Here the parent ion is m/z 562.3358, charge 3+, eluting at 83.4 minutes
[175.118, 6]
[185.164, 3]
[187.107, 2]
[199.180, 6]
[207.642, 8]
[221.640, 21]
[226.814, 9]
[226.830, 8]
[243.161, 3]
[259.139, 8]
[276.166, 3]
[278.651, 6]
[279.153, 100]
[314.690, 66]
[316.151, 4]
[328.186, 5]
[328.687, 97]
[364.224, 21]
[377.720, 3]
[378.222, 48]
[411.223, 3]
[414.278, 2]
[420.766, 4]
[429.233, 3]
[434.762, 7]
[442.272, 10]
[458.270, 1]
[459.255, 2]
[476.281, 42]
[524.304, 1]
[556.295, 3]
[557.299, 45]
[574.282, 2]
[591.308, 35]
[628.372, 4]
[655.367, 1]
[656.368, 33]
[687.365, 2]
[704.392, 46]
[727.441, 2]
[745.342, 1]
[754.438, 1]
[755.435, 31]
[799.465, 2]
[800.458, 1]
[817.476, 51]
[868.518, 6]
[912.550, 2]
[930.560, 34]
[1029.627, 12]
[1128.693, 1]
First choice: (tmtpro)-HDVVILLDSITR, 99%
PTMs: a TMTpro tag on the N-terminus
Intensity explained: 81%
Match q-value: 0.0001
Protein: Transcription termination factor Rho (rho, Q6MRL2)
Organism: Bdellovibrio bacteriovorus
Observed mass: 1683.986 Da
Interpreted peaks: 279.153 -> b(2)++; 328.687 -> b(3)++; 817.476 -> y(7); 378.222 -> b(4)++; 704.392 -> y(6); 557.299 -> b(2); 476.281 -> y(4); 591.308 -> y(5); 930.560 -> y(8); 656.368 -> b(3); 755.435 -> b(4); 221.640 -> b(1)++; 1029.627 -> y(9); 442.272 -> b(1); 259.139 -> y(2)-NH3; 434.762 -> b(5)++; 868.518 -> b(5); 175.118 -> y(1); 628.372 -> a(3); 316.151 -> LDS internal; 276.166 -> y(2); 429.233 -> LLDS internal; 414.278 -> a(1); 727.441 -> a(4); 574.282 -> y(5)-NH3; 799.465 -> y(7)-H2O; 459.255 -> y(4)-NH3; 912.550 -> y(8)-H2O; 687.365 -> y(6)-NH3; 458.270 -> y(4)-H2O; 1128.693 -> y(10)

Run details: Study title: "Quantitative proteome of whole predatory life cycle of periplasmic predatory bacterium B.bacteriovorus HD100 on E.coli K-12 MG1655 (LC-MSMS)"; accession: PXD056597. The sample derives from Bdellovibrio bacteriovorus HD100. Recorded for this sample: strain: HD100 and K-12 MG1655; material: cell pellet; genotype: wild type; medium: Ca/HEPES buffer. Proteins were proteolysed with trypsin. Note that the instrument was Orbitrap Fusion Lumos.